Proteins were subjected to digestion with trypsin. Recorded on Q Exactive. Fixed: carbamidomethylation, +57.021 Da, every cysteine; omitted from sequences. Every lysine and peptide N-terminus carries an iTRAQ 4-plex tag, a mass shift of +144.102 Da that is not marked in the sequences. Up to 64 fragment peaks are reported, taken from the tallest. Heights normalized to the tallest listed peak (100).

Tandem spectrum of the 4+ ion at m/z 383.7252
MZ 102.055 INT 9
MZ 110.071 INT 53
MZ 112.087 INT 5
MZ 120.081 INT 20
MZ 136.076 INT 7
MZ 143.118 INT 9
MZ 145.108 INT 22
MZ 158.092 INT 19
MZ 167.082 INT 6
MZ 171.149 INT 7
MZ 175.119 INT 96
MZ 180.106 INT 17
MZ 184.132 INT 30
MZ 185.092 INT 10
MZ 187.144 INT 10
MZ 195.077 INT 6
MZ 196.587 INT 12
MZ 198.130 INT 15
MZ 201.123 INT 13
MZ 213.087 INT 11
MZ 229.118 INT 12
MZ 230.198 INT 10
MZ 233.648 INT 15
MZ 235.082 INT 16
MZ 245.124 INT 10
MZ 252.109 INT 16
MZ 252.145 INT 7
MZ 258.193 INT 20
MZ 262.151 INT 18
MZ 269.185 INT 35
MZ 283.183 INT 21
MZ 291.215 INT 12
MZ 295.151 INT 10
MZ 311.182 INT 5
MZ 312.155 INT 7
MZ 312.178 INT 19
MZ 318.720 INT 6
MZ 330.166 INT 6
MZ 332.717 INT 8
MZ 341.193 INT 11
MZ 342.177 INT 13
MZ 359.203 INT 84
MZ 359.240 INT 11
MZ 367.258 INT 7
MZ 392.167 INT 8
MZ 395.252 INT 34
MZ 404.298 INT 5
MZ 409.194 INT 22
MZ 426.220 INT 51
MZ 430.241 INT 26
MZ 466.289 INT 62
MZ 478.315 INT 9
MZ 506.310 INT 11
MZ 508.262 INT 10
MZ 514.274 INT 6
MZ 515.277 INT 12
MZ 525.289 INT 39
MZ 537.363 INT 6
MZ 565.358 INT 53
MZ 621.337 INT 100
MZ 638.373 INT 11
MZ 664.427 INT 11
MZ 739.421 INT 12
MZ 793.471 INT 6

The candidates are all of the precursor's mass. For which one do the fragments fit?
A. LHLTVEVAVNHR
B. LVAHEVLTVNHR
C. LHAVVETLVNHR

Selected: C, LHAVVETLVNHR.

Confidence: secure
Peaks accounted for: imm E at 102.055; imm H at 110.071; imm R-NH3 at 112.087; tag ion at 145.108; y1-NH3 at 158.092; y1 at 175.119; b2^2 at 198.130; int. VE-CO at 201.123; int. VE at 229.118; a1 at 230.198; b3^2 at 233.648; int. NH at 252.109; b1 at 258.193; b4^2 at 283.183; y2-NH3 at 295.151; int. VET-H2O at 312.155; y2 at 312.178; int. VET at 330.166; b5^2 at 332.717; a2 at 367.258; b2 at 395.252; y3-NH3 at 409.194; y3 at 426.220; b3 at 466.289; y4-NH3 at 508.262; y4 at 525.289; a4 at 537.363; b4 at 565.358; y5 at 638.373; b5 at 664.427; y6 at 739.421; b6 at 793.471